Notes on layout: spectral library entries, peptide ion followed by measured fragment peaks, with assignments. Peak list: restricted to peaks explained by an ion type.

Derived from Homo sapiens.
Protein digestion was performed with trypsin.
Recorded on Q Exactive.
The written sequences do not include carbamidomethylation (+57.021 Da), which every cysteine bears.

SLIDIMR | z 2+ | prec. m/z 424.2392
173.128 100 a2
175.119 14 y1
201.123 24 b2
229.118 3 internal ID
289.132 5 y2-NH3
306.158 1 y2
342.200 3 internal LID
419.243 32 y3
534.269 31 y4
647.352 65 y5
760.439 1 y6
Est. probability: 99%

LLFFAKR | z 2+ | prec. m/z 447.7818
175.119 27 y1
199.180 59 a2
227.175 20 b2
334.696 17 y5++
374.250 15 b3
391.238 8 y6++
521.319 47 b4
651.355 1 y5-NH3
668.387 100 y5
781.468 12 y6
Est. probability: 99%